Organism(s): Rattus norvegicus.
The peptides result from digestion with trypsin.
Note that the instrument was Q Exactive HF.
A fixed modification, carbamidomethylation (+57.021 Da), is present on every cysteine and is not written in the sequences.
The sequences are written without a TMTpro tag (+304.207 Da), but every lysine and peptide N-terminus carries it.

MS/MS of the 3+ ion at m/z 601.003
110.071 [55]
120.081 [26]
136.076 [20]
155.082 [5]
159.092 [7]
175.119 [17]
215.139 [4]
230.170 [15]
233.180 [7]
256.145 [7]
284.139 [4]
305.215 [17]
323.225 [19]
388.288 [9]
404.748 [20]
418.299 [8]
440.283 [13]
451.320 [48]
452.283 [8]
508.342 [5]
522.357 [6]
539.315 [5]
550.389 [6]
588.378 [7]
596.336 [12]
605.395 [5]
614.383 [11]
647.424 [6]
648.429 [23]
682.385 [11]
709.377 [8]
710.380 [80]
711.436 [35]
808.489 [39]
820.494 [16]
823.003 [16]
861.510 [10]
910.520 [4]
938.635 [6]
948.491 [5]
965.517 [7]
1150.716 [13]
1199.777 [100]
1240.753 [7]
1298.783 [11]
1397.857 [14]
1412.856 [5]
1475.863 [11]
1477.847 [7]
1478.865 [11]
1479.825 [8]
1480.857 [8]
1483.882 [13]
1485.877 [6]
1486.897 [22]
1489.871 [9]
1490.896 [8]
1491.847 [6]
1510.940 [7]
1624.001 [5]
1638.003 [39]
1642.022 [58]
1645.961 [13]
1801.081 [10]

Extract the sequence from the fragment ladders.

Charge 3+ and m/z 601.003 put the neutral mass of the precursor at 1799.987 Da.

y ions: C-terminus first, starting mass water plus a proton (19.018):
y1 451.320: +432.302 = K(+304.21)
y2 614.383: +163.063 = Y
y3 711.436: +97.053 = P
y4 808.489: +97.053 = P
Whole peptide (MH+) minus the last y ion: 992.51 = a gap of unknown composition

b series | from N-terminus | start H+ (1.007):
b1 452.283: +451.276 = F with the terminal +304.21
b2 539.315: +87.032 = S
b3 596.336: +57.021 = G
b4 710.380: +114.044 = N

From b 710.380, y 808.489 and the neutral mass: 283.13 = possibly P + W (order not shown)

Result: FSGN<283.13>PPYK, incomplete where a mass is shown.

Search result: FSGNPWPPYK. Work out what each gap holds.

Gap 283.13 -> PW (283.132)
Whole peptide: calculated 1799.986 Da, measured 1799.987.

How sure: confident, 99%
What each peak is: 120.081 -> imm(F), 136.076 -> imm(Y), 159.092 -> imm(W), 305.215 -> cleaved tag, 404.748 -> y4++, 451.320 -> y1, 452.283 -> b1, 539.315 -> b2, 596.336 -> b3, 614.383 -> y2, 682.385 -> a4, 710.380 -> b4, 711.436 -> y3, 808.489 -> y4